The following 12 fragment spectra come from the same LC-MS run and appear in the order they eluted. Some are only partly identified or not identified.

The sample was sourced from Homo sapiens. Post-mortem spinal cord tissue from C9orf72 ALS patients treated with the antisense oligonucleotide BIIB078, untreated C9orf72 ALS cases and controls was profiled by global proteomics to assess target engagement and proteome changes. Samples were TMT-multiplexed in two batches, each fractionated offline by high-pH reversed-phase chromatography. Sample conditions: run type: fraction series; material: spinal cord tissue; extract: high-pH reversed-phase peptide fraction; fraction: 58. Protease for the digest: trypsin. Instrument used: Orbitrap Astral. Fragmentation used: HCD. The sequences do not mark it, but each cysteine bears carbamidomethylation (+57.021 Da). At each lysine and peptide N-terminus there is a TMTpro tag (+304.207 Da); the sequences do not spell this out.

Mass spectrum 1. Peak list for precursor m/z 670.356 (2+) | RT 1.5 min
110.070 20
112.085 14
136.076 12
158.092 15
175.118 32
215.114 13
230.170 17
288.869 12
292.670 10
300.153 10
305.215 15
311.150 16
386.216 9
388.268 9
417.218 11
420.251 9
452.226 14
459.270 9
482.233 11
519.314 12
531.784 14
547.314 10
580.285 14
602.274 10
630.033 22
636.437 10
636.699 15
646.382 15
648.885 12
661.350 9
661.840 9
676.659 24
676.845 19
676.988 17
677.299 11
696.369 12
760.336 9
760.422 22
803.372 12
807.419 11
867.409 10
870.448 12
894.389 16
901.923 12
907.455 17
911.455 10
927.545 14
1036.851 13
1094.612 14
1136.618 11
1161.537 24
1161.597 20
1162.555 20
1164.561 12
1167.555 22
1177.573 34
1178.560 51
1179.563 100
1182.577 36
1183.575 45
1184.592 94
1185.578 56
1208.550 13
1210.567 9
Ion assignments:
* 112.085 = imm. R-NH3
* 136.076 = imm. Y
* 158.092 = y(1)-NH3
* 175.118 = y(1)
* 215.114 = y(2)-NH3
* 305.215 = intact tag
* 417.218 = y(4)
* 519.314 = a(2)
* 547.314 = b(2)
* 580.285 = y(5)
* 646.382 = b(3)
* 661.350 = precursor-H2O++
* 661.840 = precursor-NH3++
* 677.299 = y(6)-NH3
* 760.422 = b(4)
Rank 1: QNVNYQGGR, probability 0.99
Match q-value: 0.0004
Order taken from the database: Q1-N2, Q6-G8

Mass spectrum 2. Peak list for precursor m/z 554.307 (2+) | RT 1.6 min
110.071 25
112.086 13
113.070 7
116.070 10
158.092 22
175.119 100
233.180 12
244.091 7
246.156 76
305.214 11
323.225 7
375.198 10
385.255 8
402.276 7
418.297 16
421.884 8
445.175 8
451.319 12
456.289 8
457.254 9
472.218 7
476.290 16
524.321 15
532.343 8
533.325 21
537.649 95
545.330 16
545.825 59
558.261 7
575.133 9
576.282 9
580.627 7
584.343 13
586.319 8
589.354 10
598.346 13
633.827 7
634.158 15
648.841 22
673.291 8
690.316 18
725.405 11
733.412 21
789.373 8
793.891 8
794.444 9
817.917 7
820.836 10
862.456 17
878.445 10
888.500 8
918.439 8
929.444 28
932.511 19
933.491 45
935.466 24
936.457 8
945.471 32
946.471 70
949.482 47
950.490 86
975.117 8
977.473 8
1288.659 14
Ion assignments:
* 112.086 = imm. R-NH3
* 158.092 = y(1)-NH3
* 175.119 = y(1)
* 246.156 = y(2)
* 305.214 = intact tag
* 375.198 = y(3)
* 418.297 = b(1)
* 472.218 = y(4)-NH3
* 532.343 = b(2)
* 558.261 = y(5)-H2O
* 673.291 = y(6)-NH3
* 690.316 = y(6)
* 733.412 = b(4)
* 862.456 = b(5)
* 933.491 = b(6)
Rank 1: LNSNEAR, probability 0.90
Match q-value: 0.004
Order taken from the database: S3-N4

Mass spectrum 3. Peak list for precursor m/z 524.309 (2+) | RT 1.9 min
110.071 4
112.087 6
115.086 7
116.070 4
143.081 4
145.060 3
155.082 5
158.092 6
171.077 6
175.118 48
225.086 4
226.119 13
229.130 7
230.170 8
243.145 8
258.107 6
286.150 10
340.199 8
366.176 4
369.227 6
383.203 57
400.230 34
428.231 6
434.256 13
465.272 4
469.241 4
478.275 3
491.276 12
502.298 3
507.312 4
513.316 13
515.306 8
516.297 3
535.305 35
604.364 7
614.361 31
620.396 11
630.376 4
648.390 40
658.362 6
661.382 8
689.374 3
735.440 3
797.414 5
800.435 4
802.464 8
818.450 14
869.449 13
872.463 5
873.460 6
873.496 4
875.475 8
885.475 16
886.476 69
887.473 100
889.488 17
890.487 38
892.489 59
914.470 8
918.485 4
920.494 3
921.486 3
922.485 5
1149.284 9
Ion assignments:
* 112.087 = imm. R-NH3
* 158.092 = y(1)-NH3
* 175.118 = y(1)
* 226.119 = int PGA
* 229.130 = y(2)-NH3
* 286.150 = y(3)-NH3
* 383.203 = y(4)-NH3
* 400.230 = y(4)
* 434.256 = b(1)
* 507.312 = a(2)
* 513.316 = y(5)
* 515.306 = precursor-H2O++
* 535.305 = b(2)
* 614.361 = y(6)
* 620.396 = a(3)
* 630.376 = b(3)-H2O
* 648.390 = b(3)
* 802.464 = b(5)
* 873.496 = b(6)
Rank 1: ETLPGAR, probability 0.95
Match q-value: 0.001
Order taken from the database: P4-G5

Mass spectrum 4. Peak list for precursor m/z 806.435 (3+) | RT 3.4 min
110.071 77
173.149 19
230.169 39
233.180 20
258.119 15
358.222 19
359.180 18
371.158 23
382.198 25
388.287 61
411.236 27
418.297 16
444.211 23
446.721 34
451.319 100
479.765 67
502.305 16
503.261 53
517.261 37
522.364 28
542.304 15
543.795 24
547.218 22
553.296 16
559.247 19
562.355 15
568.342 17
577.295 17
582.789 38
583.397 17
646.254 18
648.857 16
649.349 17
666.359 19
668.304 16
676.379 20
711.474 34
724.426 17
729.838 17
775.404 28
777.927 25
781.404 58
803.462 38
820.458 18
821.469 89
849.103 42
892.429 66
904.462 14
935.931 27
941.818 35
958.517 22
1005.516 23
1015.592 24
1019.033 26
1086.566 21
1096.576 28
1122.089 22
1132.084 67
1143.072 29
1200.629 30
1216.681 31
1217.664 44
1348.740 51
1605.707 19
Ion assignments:
* 110.071 = imm. H
* 371.158 = int PASD
* 411.236 = y(5)++
* 451.319 = y(1)
* 479.765 = y(6)++
* 543.795 = y(7)++
* 649.349 = b(3)
* 724.426 = y(4)
* 803.462 = y(5)-H2O
* 821.469 = y(5)
* 892.429 = b(5)
* 958.517 = y(6)
* 1005.516 = b(6)
* 1086.566 = y(7)
* 1200.629 = y(8)
* 1217.664 = b(8)
Rank 1: QESDQLVLNQHPASDK, probability 0.99
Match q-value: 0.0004
Order taken from the database: Q1-S3, D4-Q5, V7-L8, A13-D15

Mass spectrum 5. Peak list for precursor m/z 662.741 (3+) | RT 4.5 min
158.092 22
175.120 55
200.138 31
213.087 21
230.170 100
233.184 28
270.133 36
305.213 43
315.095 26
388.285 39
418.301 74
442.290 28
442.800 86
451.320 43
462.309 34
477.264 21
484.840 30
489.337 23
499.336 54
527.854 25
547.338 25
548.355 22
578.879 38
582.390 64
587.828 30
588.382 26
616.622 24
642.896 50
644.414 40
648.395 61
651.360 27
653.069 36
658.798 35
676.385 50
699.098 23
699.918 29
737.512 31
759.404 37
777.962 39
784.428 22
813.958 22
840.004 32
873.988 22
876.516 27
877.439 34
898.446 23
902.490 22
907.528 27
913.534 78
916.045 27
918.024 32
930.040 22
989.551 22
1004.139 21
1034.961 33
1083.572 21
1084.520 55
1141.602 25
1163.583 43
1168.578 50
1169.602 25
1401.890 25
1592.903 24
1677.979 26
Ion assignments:
* 305.213 = intact tag
* 442.800 = b(2)++
* 451.320 = y(1)
* 499.336 = b(3)++
* 588.382 = y(2)
* 642.896 = b(5)++
* 699.918 = b(6)++
* 737.512 = b(1)
* 989.551 = y(5)
Rank 1: KFIWTNHK, probability 0.99
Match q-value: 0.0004
Order taken from the database: W4-T5

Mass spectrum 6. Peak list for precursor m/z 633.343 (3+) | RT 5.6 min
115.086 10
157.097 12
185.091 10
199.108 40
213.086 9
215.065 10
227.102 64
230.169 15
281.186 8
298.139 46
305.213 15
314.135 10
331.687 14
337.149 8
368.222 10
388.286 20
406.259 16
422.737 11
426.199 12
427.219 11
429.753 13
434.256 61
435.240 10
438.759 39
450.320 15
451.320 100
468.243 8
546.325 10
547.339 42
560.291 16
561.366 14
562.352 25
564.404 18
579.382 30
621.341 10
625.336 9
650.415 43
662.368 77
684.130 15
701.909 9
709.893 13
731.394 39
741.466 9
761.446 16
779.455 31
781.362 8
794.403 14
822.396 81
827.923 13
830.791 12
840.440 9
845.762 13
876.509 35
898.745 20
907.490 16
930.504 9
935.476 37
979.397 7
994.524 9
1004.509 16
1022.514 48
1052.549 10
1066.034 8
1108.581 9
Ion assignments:
* 157.097 = int SP-CO
* 185.091 = int SP
* 199.108 = int PE-CO
* 227.102 = int PE
* 298.139 = int PEA
* 305.213 = intact tag
* 314.135 = int SPE
* 406.259 = a(1)
* 426.199 = int PEAQ
* 427.219 = int LSPE
* 429.753 = y(5)-H2O++
* 434.256 = b(1)
* 438.759 = y(5)++
* 451.320 = y(1)
* 547.339 = b(2)
* 561.366 = y(2)-H2O
* 562.352 = y(2)-NH3
* 579.382 = y(2)
* 650.415 = y(3)
* 662.368 = b(3)
* 761.446 = y(4)-H2O
* 779.455 = y(4)
* 794.403 = a(4)
* 822.396 = b(4)
* 876.509 = y(5)
* 907.490 = a(5)
* 935.476 = b(5)
* 994.524 = a(6)
* 1004.509 = b(6)-H2O
* 1022.514 = b(6)
Rank 1: EIDCLSPEAQK, probability 0.99
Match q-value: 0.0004
Order taken from the database: none

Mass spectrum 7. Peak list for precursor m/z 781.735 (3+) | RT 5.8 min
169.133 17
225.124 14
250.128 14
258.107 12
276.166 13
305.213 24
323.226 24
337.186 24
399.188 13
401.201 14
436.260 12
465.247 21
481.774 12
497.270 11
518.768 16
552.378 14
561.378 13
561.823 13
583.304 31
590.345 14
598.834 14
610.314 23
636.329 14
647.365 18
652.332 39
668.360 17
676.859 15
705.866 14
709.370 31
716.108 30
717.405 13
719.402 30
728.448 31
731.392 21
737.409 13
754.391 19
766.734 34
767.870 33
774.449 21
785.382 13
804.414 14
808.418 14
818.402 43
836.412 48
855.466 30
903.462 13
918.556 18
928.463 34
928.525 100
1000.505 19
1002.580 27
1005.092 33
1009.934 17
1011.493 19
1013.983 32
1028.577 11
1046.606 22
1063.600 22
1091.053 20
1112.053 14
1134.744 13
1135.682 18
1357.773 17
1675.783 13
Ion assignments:
* 305.213 = intact tag
* 337.186 = int PPAA
* 465.247 = int PPAAQ
* 497.270 = int PGGTAL
* 652.332 = b(3)
* 705.866 = y(15)++
* 754.391 = y(16)++
* 774.449 = y(8)
* 808.418 = a(5)
* 818.402 = b(5)-H2O
* 836.412 = b(5)
* 928.525 = y(10)
Rank 1: EMSPSPPAAQDPGGTALVSAR, probability 0.90
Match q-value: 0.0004
Order taken from the database: E1-S3, P4-S5, P7-D11, P12-G13, G14-R21

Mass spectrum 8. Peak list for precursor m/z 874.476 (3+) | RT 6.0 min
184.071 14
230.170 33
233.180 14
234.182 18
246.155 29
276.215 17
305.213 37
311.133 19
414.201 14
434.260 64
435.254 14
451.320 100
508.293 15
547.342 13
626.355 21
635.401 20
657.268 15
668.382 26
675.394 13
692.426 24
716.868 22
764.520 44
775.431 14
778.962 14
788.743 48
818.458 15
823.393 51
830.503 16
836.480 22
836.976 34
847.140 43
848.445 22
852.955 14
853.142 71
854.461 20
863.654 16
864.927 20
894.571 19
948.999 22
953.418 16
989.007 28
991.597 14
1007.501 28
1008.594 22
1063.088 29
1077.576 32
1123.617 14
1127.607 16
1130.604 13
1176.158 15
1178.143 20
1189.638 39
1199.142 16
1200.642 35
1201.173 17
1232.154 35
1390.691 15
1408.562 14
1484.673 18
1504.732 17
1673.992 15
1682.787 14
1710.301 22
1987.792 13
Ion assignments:
* 305.213 = intact tag
* 434.260 = b(1)
* 451.320 = y(1)
* 547.342 = b(2)
* 675.394 = b(3)
* 764.520 = y(4)
* 853.142 = precursor-CH4SO+++
* 864.927 = b(9)++
* 1008.594 = y(6)
* 1123.617 = y(7)
Rank 1: ELQEM(ox)DKDDESLIK, probability 0.99
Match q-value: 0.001
Order taken from the database: E4-K7, S11-I13

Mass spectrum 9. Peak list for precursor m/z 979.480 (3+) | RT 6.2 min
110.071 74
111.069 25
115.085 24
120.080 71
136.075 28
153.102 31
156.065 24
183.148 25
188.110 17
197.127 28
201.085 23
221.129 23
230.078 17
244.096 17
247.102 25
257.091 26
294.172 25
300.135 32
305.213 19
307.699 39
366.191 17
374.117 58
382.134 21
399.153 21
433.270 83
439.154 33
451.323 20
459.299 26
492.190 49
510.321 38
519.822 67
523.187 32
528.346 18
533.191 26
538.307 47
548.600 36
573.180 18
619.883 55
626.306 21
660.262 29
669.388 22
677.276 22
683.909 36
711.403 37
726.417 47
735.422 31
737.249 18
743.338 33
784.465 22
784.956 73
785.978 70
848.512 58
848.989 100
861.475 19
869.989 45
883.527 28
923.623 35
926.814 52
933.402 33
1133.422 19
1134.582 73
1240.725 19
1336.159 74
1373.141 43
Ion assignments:
* 120.080 = imm. F
* 230.078 = y(2)-NH3
* 247.102 = y(2)
* 305.213 = intact tag
* 374.117 = int DEE
* 519.822 = b(4)++
* 619.883 = b(6)++
* 726.417 = b(9)-H2O++
* 735.422 = b(9)++
* 784.956 = b(10)++
* 848.989 = b(11)++
* 923.623 = b(3)
Rank 1: KVSDVTSSGVQSFDEEEGEANN, probability 0.90
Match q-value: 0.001
Order taken from the database: K1-S3, V5-T6, S7-G9, S12-A20

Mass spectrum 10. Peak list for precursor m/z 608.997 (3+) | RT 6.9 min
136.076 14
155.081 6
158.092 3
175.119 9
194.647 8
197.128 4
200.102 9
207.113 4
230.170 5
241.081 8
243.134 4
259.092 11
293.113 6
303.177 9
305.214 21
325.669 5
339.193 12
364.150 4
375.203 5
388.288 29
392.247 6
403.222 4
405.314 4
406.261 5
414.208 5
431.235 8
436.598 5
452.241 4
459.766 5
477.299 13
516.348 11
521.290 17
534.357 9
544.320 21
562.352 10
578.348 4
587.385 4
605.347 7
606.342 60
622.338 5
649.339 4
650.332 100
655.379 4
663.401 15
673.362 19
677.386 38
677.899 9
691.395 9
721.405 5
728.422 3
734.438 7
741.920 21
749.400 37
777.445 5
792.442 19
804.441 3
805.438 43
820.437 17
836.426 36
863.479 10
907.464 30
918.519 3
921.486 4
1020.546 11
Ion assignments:
* 136.076 = imm. Y
* 158.092 = y(1)-NH3
* 175.119 = y(1)
* 303.177 = y(3)
* 305.214 = intact tag
* 364.150 = int AYE
* 406.261 = b(1)
* 414.208 = y(4)-NH3
* 431.235 = y(4)
* 477.299 = b(2)
* 544.320 = y(5)
* 578.348 = a(3)
* 606.342 = b(3)
* 673.362 = y(6)
* 777.445 = a(5)
* 805.438 = b(5)
* 836.426 = y(7)
* 907.464 = y(8)
* 918.519 = b(6)
* 1020.546 = y(9)
Rank 1: TAEAQLAYELQGAR, probability 0.99
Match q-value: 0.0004
Order taken from the database: A4-Q5, G12-A13

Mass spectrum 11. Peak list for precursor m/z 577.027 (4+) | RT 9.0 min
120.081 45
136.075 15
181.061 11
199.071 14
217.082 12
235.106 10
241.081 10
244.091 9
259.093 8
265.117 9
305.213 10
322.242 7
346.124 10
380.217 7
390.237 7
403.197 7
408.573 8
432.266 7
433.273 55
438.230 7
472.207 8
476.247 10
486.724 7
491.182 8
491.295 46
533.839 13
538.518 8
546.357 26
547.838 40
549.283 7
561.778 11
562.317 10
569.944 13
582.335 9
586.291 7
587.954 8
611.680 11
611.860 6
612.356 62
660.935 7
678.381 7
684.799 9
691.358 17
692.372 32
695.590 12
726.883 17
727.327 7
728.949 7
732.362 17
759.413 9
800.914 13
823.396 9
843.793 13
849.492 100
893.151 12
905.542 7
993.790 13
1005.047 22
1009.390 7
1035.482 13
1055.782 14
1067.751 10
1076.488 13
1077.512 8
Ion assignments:
* 120.081 = imm. F
* 136.075 = imm. Y
* 305.213 = intact tag
* 433.273 = b(1)
* 472.207 = y(3)
* 546.357 = b(2)
* 684.799 = y(10)++
* 732.362 = y(5)
* 1076.488 = y(8)
Rank 1: QIFDEYENETFLCHR, probability 0.90
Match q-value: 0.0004
Order taken from the database: F3-E5, Y6-E7, N8-T10, F11-L12, C13-R15

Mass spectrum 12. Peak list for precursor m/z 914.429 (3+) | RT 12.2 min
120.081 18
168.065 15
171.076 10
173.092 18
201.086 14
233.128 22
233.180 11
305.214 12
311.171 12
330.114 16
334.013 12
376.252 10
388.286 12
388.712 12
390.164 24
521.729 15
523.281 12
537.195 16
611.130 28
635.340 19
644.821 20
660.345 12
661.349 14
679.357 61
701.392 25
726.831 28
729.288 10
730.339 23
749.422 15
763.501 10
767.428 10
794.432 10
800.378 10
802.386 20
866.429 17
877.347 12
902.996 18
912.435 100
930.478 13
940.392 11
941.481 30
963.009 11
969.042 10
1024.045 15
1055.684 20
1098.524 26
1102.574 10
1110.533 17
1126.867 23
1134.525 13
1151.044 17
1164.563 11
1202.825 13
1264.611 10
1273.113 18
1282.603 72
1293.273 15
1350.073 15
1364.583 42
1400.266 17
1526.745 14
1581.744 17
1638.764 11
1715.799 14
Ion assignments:
* 120.081 = imm. F
* 305.214 = intact tag
* 661.349 = b(4)-H2O
* 679.357 = b(4)
* 1098.524 = y(10)
* 1264.611 = y(12)-H2O
* 1282.603 = y(12)
* 1526.745 = y(14)
Rank 1: DTASPYEM(ox)MLPSEAGFAEYVGR, probability 0.40; or DTASPYEMM(ox)LPSEAGFAEYVGR, probability 0.15